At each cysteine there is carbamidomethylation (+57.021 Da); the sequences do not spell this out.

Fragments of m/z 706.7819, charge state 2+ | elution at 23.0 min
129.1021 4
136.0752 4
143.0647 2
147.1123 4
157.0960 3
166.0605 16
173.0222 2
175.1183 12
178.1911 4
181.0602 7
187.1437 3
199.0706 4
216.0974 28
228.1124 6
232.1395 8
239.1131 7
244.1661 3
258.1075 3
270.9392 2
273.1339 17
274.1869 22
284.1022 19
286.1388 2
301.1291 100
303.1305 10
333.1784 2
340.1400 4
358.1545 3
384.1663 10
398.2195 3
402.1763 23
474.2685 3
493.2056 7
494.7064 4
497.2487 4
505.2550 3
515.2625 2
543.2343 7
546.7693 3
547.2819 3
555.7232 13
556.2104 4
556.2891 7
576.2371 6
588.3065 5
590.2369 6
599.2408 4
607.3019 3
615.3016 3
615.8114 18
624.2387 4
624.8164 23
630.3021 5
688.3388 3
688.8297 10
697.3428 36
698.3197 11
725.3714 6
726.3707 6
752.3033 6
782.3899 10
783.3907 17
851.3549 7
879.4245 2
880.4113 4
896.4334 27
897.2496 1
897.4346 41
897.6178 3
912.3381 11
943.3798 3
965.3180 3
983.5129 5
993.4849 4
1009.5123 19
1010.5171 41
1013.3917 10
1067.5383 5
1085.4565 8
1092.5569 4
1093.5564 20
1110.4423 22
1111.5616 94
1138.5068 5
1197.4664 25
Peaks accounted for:
y1 +K 147.1123
y3 +GE 333.1784
y4 +C 493.2056
y5 +M 624.2387
y6 +Q 752.3033
y7 +C 912.3381
y8 +T 1013.3917
y9 +P 1110.4423
y9^2 555.7232
y10 +S 1197.4664
y10^2 599.2408
b2 +SQ 216.0974
b3 +S 303.1305
y1-H2O 129.1021
y10-H2O^2 590.2369
b2-NH3 199.0706
Interpretation: SQSPTCQMCGEK (firm, 99%)
PTMs: only the fixed ones; Formula: C53H89N17O22S3; Calculated mass: 1411.5530 Da; Precursor mass error: -2.7 ppm; Bonds covered: 9 of 11; From protein: Tetraspanin-31 (TSPAN31, Q12999); Taxon: Homo sapiens; Observed mass: 1411.549 Da; Residues whose order the peaks leave open: S1-Q2, G10-E11
Another precursor seems to contribute: YHTINGHNAEVR [z=2] - y1 175.1183, y2 274.1869, b2 301.1291, b3 402.1763, y4 474.2685, b4 515.2625, y5 588.3065, y6 725.3714, y7 782.3899, y8 896.4334, y9 1009.5123

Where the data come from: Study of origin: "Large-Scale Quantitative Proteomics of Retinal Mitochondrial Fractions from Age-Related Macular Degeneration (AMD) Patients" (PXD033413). The sample derives from Homo sapiens. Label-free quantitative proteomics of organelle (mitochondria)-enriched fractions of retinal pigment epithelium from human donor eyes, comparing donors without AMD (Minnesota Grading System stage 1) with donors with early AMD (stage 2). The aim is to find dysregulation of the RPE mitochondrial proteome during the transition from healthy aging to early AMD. Conditions of this sample: material: retinal pigment epithelium, organelle-enriched fraction; clinical group: no AMD (Minnesota Grading System stage 1). Peptides were produced with trypsin as the protease. The instrument was Orbitrap Fusion Lumos.